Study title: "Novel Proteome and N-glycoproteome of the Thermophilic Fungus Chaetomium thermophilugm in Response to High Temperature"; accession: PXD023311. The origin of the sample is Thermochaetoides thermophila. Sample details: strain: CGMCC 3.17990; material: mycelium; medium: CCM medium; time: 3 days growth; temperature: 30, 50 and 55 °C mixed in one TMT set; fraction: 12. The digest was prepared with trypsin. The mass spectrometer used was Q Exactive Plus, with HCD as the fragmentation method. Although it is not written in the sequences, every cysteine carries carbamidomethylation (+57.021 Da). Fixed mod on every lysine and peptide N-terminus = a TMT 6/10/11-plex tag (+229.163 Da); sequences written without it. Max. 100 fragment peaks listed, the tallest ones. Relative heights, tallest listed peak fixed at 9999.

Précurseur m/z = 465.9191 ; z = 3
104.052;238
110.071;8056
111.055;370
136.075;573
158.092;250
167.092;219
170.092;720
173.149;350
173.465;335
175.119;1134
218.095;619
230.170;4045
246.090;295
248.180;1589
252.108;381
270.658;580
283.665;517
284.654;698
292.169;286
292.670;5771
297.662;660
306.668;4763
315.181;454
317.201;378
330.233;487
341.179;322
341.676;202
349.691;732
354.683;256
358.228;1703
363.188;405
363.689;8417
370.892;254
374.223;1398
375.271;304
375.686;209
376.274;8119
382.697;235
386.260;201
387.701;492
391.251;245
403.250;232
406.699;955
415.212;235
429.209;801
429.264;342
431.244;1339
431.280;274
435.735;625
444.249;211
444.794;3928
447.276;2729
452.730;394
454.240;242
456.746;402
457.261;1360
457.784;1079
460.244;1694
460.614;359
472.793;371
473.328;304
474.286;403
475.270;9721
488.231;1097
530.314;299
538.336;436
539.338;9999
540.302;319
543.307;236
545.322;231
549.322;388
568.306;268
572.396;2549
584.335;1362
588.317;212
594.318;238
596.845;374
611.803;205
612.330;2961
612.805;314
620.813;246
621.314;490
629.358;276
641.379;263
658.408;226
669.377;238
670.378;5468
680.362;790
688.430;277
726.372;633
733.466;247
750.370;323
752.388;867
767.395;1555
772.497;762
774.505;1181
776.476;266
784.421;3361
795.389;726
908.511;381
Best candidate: SGTHNMYK
How sure: 99%
Error: -2.0 ppm
Explained intensity: 64%
Peak labels:
* 104.05 = immonium M
* 110.07 = immonium H
* 136.08 = immonium Y
* 218.10 = internal-NM-CO
* 230.17 = whole tag
* 246.09 = internal-NM
* 252.11 = internal-HN
* 297.66 = b4-H2O²⁺
* 306.67 = b4²⁺
* 317.20 = b1
* 354.68 = b5-H2O²⁺
* 363.69 = b5²⁺
* 374.22 = b2
* 376.27 = y1
* 429.21 = b6²⁺
* 447.28 = a3
* 452.73 = y5-NH3²⁺
* 457.26 = b3-H2O
* 460.24 = prec-NH3³⁺
* 475.27 = b3
* 539.34 = y2
* 584.34 = a4
* 594.32 = b4-H2O
* 612.33 = b4
* 670.38 = y3
* 726.37 = b5
* 767.40 = y4-NH3
* 784.42 = y4